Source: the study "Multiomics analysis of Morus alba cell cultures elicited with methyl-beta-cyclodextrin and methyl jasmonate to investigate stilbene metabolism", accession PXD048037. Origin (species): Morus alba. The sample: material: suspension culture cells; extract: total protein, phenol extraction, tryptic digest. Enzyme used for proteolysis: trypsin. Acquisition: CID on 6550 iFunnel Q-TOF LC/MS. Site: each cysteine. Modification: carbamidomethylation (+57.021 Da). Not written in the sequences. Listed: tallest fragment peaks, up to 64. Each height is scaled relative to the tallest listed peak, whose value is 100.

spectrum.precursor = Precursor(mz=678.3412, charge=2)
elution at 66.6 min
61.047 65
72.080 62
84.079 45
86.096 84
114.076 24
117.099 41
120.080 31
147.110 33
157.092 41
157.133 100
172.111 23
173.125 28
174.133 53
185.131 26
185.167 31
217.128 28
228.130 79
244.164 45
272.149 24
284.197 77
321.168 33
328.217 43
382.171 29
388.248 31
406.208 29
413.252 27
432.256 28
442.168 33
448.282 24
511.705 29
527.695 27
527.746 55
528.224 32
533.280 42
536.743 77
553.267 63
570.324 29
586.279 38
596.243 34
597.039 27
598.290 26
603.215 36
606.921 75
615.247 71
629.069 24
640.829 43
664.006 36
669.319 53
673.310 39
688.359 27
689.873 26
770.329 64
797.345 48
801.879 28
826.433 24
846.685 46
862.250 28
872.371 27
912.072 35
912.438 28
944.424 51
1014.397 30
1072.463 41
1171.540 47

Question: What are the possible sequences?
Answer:
* AIVQFEDFQMK: 0.99

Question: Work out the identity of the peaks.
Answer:
  72.080 immonium V
  86.096 immonium L/I
  120.080 immonium F
  157.133 a2
  185.131 b2
  284.197 b3
  406.208 y3
  527.746 y8-H2O^2
  528.224 y8-NH3^2
  536.743 y8^2
  586.279 y9^2
  669.319 precursor-H2O^2
  688.359 b6
  797.345 y6
  944.424 y7
  1072.463 y8
  1171.540 y9

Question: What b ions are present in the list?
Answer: b2, b3 and b6.

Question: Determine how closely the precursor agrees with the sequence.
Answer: The calculated m/z is 678.3368, so the error is +6.4 ppm.

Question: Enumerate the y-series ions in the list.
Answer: y3, y6, y7, y8 and y9.

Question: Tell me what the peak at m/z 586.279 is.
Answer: The peak at m/z 586.279 is assigned to y9^2, which represents the last 9 residues (VQFEDFQMK), charge 2+.